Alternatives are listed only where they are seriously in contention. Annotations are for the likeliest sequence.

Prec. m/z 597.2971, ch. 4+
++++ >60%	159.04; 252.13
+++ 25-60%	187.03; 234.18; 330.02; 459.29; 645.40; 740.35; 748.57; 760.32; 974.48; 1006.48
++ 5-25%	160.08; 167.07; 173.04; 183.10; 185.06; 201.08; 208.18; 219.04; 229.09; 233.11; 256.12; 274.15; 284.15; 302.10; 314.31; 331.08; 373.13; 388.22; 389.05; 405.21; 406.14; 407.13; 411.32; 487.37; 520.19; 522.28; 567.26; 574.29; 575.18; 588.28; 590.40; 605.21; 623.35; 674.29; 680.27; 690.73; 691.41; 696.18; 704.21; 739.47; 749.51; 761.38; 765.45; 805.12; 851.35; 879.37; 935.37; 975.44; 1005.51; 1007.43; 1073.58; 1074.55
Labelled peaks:
imm(W) 159.04
y2 252.13
b3-H2O 330.02
y4 459.29
y13(2+) 748.57
b9 1006.48
y8 974.48
y6 760.32
y5 645.40
a2 173.04
y3 388.22
y8 M+1 975.44
y9 1073.58
b9 M+1 1007.43
b2 201.08
y14(2+) or b15-H2O(2+) 805.12
y6 M+1 761.38
y9 M+1 1074.55
Best candidate: EAM[Oxidation]EDGEIDGNK[Label:13C(6)15N(2)]VTLDWAK[Label:13C(6)15N(2)]PK[Label:13C(6)15N(2)] [99%]
Matched intensity: 48%; Backbone bonds with an ion: 10 of 20; Neutral mass: 2385.159 Da; Order not shown by the fragments: E1-A2, M3-I8, G10-K12, T14-L15, P20-K21

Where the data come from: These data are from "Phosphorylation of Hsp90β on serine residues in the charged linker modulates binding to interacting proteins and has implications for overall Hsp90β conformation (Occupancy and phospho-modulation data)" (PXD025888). The sample is from Homo sapiens. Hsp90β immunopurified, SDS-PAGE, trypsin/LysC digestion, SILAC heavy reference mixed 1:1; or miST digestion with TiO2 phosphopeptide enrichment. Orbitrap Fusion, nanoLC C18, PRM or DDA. Spectra from Orbitrap Fusion. MS2 resolution: low (0.5 m/z tolerance).